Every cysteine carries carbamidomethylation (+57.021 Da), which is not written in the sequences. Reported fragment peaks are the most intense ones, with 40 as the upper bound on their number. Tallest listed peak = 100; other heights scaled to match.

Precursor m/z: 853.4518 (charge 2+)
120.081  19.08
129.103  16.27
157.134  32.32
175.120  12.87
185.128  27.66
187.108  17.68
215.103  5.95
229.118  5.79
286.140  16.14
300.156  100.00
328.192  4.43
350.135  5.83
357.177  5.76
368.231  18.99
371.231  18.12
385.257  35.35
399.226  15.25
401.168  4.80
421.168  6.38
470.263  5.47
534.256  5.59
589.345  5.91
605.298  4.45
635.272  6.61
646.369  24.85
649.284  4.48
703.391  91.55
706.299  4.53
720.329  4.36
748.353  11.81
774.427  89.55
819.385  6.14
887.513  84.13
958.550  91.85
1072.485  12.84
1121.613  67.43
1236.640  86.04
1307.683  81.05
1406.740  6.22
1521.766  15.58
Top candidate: ALDVADYALAGGGFPIR
Assignment confidence: 99%
PTMs: none
Calculated mass: 1704.8835 Da
Precursor error: +3.2 ppm
Matched intensity: 93%
Organism: Brucella abortus
Neutral mass: 1704.889 Da
Order not shown by the fragments: A1-L2, G13-F14, P15-I16
Fragment annotation:
immonium F 120.08
a2 157.13
y1 175.12
b2 185.13
int DV-CO 187.11
int DV 215.10
int LD 229.12
int DVA 286.14
b3 300.16
int ADY 350.14
y3-NH3 368.23
a4 371.23
y3 385.26
b4 399.23
int DVAD 401.17
b5 470.26
y5 589.35
y6 646.37
y7 703.39
b7 748.35
y8 774.43
b8 819.39
y9 887.51
y10 958.55
y11 1121.61
y12 1236.64
y13 1307.68
y14 1406.74
y15 1521.77

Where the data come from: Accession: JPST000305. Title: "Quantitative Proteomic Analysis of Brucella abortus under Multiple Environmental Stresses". The origin of the sample is Brucella abortus. Cells were washed, sonicated in lysis buffer, then proteins were reduced, alkylated and trypsin-digested in solution. Nano-LC C18, 195 min gradient, Q Exactive HF, data-dependent top-15 HCD, label-free quantification with Proteome Discoverer/SEQUEST. Sample details: strain: 104-M; material: cells. Proteins were digested with trypsin.